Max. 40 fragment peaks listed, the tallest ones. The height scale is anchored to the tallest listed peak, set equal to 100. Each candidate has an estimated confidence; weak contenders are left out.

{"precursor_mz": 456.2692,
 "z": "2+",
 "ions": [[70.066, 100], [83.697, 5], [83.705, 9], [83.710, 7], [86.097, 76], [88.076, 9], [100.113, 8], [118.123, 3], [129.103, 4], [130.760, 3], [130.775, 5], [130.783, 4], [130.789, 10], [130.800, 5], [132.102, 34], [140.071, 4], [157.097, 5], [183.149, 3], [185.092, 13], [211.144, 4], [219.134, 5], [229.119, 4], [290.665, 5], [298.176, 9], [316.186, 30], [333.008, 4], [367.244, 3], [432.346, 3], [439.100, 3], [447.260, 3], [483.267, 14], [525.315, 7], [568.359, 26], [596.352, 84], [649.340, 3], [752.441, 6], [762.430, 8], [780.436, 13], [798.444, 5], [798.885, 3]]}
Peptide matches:
- LPRASAPSL, 99%
Modifications: none
Mass error: +0.3 ppm
Matched intensity: 82%
Species: Homo sapiens
Neutral mass: 910.524 Da
What each peak is: immonium P = 70.066; immonium L/I = 86.097; y1 = 132.102; int PS-CO = 157.097; a2 = 183.149; int PS = 185.092; b2 = 211.144; y2 = 219.134; y3-H2O = 298.176; y3 = 316.186; b3 = 367.244; precursor-H2O^2+ = 447.260; int PRASA = 483.267; b5 = 525.315; a6 = 568.359; b6 = 596.352; a8 = 752.441; b8-H2O = 762.430; b8 = 780.436; y8 = 798.444

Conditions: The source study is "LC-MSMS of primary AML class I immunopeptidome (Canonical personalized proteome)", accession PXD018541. The sample was sourced from Homo sapiens. Conditions of this sample: material: leukemic blasts; clinical group: acute myeloid leukemia; extract: MHC class I peptides. Digestion: none; peptides measured without protease treatment. Analysis was carried out on Q Exactive HF.